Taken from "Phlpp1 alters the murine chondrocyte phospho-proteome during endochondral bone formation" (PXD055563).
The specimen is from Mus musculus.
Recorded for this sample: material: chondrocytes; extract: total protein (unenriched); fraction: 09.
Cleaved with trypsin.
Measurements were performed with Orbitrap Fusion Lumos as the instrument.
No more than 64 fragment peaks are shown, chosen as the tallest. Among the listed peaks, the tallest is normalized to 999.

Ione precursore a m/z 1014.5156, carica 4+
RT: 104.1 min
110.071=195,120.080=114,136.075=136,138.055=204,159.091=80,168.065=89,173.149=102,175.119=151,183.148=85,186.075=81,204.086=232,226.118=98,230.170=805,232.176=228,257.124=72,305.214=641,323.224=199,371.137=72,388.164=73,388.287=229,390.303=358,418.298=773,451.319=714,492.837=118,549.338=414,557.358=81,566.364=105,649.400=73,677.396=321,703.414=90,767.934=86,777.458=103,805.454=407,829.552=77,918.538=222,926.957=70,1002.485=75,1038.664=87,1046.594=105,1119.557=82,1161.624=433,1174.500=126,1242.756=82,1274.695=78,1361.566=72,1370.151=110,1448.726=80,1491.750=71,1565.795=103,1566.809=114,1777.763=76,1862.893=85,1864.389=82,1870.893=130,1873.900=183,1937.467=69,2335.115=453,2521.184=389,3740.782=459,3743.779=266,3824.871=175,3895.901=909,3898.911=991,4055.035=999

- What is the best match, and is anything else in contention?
  (+304.21)-LMQQLQDLEEC(+57.02)REELDADEYEETK(+304.21)K(+304.21) (99%)

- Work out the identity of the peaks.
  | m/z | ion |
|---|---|
| 136.075 | Imm-Y |
| 305.214 | cleaved tag |
| 388.164 | MQQ internal |
| 390.303 | a1 |
| 418.298 | b1 |
| 451.319 | y1 |
| 492.837 | y3(2+) |
| 549.338 | b2 |
| 557.358 | y4(2+) |
| 649.400 | a3 |
| 677.396 | b3 |
| 703.414 | y6(2+) |
| 767.934 | y7(2+) |
| 777.458 | a4 |
| 805.454 | b4 |
| 918.538 | b5 |
| 1046.594 | b6 |
| 1161.624 | b7 |
| 1242.756 | y5 |
| 2335.115 | b16 |
| 2521.184 | b18 |
| 4055.035 | parent |

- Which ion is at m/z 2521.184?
  You are looking at b18 at m/z 2521.184, which corresponds to the first 18 residues (LMQQLQDLEECREELDAD), charge 1+.

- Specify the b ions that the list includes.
  b1, b2, b3, b4, b5, b6, b7, b16 and b18.

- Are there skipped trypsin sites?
  Yes, 2; the enzyme did not cut after R12 and K24.

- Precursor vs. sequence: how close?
  With a calculated m/z of 1014.5156, the error comes to 0.0 ppm.